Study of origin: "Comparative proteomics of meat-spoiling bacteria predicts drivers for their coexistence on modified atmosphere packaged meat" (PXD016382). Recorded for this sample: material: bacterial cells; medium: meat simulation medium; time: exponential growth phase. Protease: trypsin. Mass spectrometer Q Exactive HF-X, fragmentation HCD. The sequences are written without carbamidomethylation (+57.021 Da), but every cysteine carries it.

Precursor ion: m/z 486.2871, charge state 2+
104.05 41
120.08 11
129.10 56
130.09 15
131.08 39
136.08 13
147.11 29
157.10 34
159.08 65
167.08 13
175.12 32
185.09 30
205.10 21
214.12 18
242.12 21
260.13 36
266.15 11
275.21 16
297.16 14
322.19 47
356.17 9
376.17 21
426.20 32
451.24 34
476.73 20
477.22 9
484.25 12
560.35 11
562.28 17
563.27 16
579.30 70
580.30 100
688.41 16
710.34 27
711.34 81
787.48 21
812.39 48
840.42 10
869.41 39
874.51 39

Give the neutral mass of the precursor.
970.560 Da, found by subtracting 1.00728 from the m/z and multiplying the difference by 2.

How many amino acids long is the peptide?
It contains 9 residues.

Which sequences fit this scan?
PSVQDAVKK
Estimated confidence: almost certain

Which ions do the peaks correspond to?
[(147.11, "y1"), (275.21, "y2"), (560.35, "y5"), (688.41, "y6"), (787.48, "y7"), (874.51, "y8"), (185.09, "b2"), (129.10, "y1-H2O"), (130.09, "y1-NH3"), (167.08, "b2-H2O"), (266.15, "b3-H2O"), (157.10, "a2")]

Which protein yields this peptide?
Chaperone protein DnaK (dnaK, A0A1D2KP24, Brochothrix thermosphacta), residues 317 to 325.